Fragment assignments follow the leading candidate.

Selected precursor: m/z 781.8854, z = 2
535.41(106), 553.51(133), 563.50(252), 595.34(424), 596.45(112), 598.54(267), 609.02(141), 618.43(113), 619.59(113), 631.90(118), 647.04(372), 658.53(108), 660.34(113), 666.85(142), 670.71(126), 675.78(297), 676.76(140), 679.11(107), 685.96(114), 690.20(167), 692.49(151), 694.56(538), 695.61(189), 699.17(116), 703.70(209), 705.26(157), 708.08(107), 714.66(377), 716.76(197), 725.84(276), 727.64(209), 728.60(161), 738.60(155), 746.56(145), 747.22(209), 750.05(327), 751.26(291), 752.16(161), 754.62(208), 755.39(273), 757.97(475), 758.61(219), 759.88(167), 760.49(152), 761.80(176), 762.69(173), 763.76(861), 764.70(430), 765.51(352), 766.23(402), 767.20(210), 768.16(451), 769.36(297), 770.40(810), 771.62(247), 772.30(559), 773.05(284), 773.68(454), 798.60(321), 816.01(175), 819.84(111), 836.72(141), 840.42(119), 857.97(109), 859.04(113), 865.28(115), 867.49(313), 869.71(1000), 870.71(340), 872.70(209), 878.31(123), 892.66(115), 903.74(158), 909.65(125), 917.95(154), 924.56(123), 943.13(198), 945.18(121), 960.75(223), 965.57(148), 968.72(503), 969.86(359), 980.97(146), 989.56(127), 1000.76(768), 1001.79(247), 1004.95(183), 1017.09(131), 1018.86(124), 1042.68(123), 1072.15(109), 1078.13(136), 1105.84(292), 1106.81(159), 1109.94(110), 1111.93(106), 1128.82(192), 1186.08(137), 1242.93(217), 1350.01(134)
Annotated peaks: [(595.34, "b5"), (596.45, "b5 isotope"), (598.54, "y4"), (694.56, "b6"), (695.61, "b6 isotope"), (727.64, "y5"), (773.05, "precursor-H2O(2+)"), (798.60, "y6"), (869.71, "y7"), (870.71, "y7 isotope"), (965.57, "b9"), (968.72, "y8"), (969.86, "y8 isotope"), (1105.84, "y9"), (1106.81, "y9 isotope"), (1128.82, "b10")]
Proposed sequence: [Acetyl]-ATDQHVAAEYIFR, confident
PTMs: acetylation on the N-terminus
Mass error: +2.4 ppm
Explained intensity: 23%
Backbone bonds with an ion: 7 of 12
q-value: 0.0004
Neutral mass: 1561.756 Da
Order not shown by the fragments: A1-Q4, I11-R13

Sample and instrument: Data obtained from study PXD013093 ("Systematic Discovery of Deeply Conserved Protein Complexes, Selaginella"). Sample organism: Selaginella moellendorffii. Conditions of this sample: run type: fraction series; material: green tissue; extract: native protein extract, size exclusion chromatography; fraction: SEC fraction 30. Cleavage enzyme: trypsin. Acquisition was done on Orbitrap Fusion Lumos. Fragment tolerance: 0.5 m/z.